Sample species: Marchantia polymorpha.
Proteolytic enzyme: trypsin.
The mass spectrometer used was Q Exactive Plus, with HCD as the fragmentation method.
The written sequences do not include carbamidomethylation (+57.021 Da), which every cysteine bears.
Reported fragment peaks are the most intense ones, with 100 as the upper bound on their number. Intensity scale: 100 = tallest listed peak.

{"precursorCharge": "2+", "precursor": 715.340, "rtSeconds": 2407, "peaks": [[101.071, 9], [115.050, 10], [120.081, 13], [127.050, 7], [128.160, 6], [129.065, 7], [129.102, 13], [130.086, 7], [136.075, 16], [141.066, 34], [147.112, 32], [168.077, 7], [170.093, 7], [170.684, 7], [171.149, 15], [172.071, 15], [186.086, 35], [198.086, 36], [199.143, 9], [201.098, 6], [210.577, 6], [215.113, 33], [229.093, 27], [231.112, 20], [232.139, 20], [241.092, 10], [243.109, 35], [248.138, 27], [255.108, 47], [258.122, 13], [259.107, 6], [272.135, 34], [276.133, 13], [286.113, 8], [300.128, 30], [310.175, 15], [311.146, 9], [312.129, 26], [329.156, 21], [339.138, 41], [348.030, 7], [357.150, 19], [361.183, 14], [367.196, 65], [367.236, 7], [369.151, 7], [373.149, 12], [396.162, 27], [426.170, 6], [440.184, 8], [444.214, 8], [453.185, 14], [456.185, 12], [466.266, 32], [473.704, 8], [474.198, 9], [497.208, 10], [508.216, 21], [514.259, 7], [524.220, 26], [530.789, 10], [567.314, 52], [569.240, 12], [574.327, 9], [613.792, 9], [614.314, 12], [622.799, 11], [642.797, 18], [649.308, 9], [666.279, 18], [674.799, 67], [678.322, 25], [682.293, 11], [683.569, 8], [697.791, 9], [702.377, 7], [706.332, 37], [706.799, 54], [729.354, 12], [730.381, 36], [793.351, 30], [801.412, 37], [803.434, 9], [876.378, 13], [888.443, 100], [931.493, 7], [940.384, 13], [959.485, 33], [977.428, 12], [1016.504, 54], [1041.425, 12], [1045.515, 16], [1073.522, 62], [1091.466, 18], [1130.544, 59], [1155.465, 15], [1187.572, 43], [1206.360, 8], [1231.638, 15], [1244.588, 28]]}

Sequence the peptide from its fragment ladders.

Precursor: m/z 715.340; charge: 2+; neutral mass: 1428.665 Da.

y series, C-terminal end first, starting from the mass of water plus a proton (19.018):
y1 147.112: +128.094 = K
y2 310.175: +163.063 = Y
y3 367.196: +57.021 = G
y4 466.266: +99.070 = V
y5 567.314: +101.048 = T
y6 730.381: +163.067 = Y
y7 801.412: +71.031 = A
y8 888.443: +87.031 = S
y9 959.485: +71.042 = A
y10 1016.504: +57.019 = G
y11 1073.522: +57.018 = G
y12 1130.544: +57.022 = G
y13 1187.572: +57.028 = G
y14 1244.588: +57.016 = G
Final y -> MH+: 185.08 = a gap (could be A + N, or G + Q, in either order)

b ladder, starting at 1.007 for a proton, read from the N-terminus:
b ion 115.050: +114.043 = tentatively N, or G + G
b ion 186.086: +71.036 = A
b ion 243.109: +57.023 = G
b ion 300.128: +57.019 = G
b ion 357.150: +57.022 = G

The steps fix [114.043]AGGGGGASAYTVGYK, where a mass stands for residues that they leave open.

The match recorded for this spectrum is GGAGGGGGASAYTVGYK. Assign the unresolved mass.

114.043 = GG (calculated 114.043)
Whole peptide: calculated 1428.663 Da, measured 1428.665.

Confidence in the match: high
Peak identities: 101.07: GA-CO internal | 115.05: b2 | 129.07: GA internal | 129.10: y1-H2O | 130.09: y1-NH3 | 136.08: imm(Y) | 147.11: y1 | 168.08: b3-H2O | 172.07: GGG internal | 186.09: b3 | 215.11: a4 | 229.09: GGGG internal | 243.11: b4 | 272.14: a5 | 300.13: b5 | 310.18: y2 | 329.16: a6 | 339.14: b6-H2O | 357.15: b6 | 367.20: y3 | 396.16: b7-H2O | 453.19: b8-H2O | 466.27: y4 | 524.22: b9-H2O | 567.31: y5 | 613.79: y14-H2O²⁺ | 622.80: y14²⁺ | 649.31: y15-H2O²⁺ | 678.32: y16-NH3²⁺ | 682.29: b11-H2O | 706.33: parent-H2O²⁺ | 730.38: y6 | 801.41: y7 | 888.44: y8 | 959.49: y9 | 1016.50: y10 | 1073.52: y11 | 1130.54: y12 | 1187.57: y13 | 1244.59: y14
Further peaks fit a co-eluting peptide: QFNTM[Oxidation]DGIM[Oxidation]EGR (2+), giving 232.14: y2 | 276.13: b2 | 361.18: y3 | 508.22: y4 | 793.35: y7 | 940.38: y8 | 1041.43: y9